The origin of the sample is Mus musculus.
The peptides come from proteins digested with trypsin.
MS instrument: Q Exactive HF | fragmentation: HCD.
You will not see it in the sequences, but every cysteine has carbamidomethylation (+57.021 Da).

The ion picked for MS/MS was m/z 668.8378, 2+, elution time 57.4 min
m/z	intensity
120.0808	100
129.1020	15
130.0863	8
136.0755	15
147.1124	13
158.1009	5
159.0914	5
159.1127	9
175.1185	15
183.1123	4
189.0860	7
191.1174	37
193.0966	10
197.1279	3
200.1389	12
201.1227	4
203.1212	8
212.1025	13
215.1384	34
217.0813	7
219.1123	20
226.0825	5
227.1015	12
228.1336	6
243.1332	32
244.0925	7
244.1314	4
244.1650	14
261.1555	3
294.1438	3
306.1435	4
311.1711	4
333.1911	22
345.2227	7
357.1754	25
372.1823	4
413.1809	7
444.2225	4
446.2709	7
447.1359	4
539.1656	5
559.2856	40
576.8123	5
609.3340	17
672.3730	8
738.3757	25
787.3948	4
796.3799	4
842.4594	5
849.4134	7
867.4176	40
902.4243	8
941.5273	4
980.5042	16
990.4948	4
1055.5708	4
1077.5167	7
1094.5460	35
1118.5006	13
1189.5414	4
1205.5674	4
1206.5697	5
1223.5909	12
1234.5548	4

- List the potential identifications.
  1. IENLEEYTGLR: 99%

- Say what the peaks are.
  175.1185 -> y1 | 345.2227 -> y3 | 446.2709 -> y4 | 609.3340 -> y5 | 738.3757 -> y6 | 867.4176 -> y7 | 980.5042 -> y8 | 1094.5460 -> y9 | 1223.5909 -> y10 | 243.1332 -> b2 | 357.1754 -> b3 | 849.4134 -> y7-H2O | 1077.5167 -> y9-NH3 | 1205.5674 -> y10-H2O | 1206.5697 -> y10-NH3 | 215.1384 -> a2 | 136.0755 -> imm Y

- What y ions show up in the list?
  y1, y3, y4, y5, y6, y7, y8, y9 and y10.

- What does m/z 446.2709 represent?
  m/z 446.2709: y4, the last 4 residues (TGLR), charge 1+.

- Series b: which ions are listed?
  b2 and b3.

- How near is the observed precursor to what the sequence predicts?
  The calculated m/z is 668.8408, so the error is -4.5 ppm.